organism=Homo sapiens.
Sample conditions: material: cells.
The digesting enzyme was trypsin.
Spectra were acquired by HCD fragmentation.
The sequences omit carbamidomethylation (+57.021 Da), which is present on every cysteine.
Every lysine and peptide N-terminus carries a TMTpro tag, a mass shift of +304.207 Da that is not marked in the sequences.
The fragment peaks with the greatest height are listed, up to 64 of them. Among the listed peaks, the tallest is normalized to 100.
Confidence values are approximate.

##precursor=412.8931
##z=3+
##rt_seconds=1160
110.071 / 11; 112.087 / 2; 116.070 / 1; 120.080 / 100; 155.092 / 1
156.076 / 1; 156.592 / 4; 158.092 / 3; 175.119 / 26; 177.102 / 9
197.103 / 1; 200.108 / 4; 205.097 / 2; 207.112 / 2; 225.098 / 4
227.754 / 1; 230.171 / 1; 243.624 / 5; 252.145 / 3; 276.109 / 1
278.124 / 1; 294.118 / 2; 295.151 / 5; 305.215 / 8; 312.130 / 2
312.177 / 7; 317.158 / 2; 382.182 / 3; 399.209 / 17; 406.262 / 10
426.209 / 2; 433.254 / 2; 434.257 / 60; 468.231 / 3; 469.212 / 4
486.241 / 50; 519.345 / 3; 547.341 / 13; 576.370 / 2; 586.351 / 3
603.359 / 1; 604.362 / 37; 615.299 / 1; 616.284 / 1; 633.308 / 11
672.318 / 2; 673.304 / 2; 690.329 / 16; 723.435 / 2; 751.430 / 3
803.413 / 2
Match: ELGFSSHR 0.99
Mods: only the fixed ones
Theoretical neutral mass: 1235.6583 Da
Error: -0.7 ppm
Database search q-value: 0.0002
Protein match: RNA cytidine acetyltransferase (NAT10, Q9H0A0)
Organism: Homo sapiens
Measured neutral mass: 1235.657 Da
Residues whose order the peaks leave open: none
Marked peaks:
- 110.071: imm. H
- 112.087: imm. R-NH3
- 120.080: imm. F
- 156.592: y2++
- 158.092: y1-NH3+
- 175.119: y1+
- 177.102: int GF-CO
- 197.103: int SH-CO
- 200.108: y3++
- 205.097: int GF
- 225.098: int SH
- 243.624: y4++
- 294.118: int SSH-H2O
- 295.151: y2-NH3+
- 305.215: whole tag
- 312.130: int SSH
- 312.177: y2+
- 317.158: y5++
- 382.182: y3-NH3+
- 399.209: y3+
- 406.262: a1+
- 434.257: b1+
- 468.231: y4-H2O+
- 469.212: y4-NH3+
- 486.241: y4+
- 519.345: a2+
- 547.341: b2+
- 576.370: a3+
- 586.351: b3-H2O+
- 604.362: b3+
- 615.299: y5-H2O+
- 616.284: y5-NH3+
- 633.308: y5+
- 672.318: y6-H2O+
- 673.304: y6-NH3+
- 690.329: y6+
- 723.435: a4+
- 751.430: b4+
- 803.413: y7+